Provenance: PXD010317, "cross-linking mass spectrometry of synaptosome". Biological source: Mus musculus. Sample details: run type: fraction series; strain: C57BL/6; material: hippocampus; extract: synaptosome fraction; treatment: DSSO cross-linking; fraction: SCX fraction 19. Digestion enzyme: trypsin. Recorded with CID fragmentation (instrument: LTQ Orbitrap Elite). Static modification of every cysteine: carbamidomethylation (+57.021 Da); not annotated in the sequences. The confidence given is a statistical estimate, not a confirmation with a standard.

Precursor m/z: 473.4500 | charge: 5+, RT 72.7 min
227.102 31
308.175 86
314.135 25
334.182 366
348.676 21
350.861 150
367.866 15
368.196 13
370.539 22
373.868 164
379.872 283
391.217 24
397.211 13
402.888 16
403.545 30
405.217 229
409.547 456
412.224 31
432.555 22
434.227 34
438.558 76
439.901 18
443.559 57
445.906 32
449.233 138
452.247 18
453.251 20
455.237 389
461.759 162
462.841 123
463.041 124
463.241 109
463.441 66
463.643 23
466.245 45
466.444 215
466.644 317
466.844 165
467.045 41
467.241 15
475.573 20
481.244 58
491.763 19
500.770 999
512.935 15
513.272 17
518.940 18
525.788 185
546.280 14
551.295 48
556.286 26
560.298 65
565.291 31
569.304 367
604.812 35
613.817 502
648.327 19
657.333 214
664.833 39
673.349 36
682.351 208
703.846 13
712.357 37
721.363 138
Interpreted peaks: {"452.247": "y8++", "500.770": "y9++", "334.182": "y9+++", "565.291": "y10++", "613.817": "y11++", "409.547": "y11+++", "657.333": "y12++", "438.558": "y12+++", "721.363": "y13++", "481.244": "y13+++", "518.940": "y14+++", "348.676": "b7++", "405.217": "b8++", "461.759": "b9++", "525.788": "b10++", "569.304": "b11++", "682.351": "b13++", "491.763": "y9-H2O++", "556.286": "y10-H2O++", "604.812": "y11-H2O++", "648.327": "y12-H2O++", "712.357": "y13-H2O++", "560.298": "b11-H2O++", "673.349": "b13-H2O++", "227.102": "internal PE", "314.135": "internal SPE"}
Top hit: PRPSSGNLLQSPEPSYGPARPR (fairly high, 90%)
Elemental formula: C102H163N33O32 | Precursor error: -0.2 ppm | Explained intensity: 59% | Species: Mus musculus | Precursor neutral mass: 2362.214 Da | Residues whose order the peaks leave open: P1-N7, S15-R22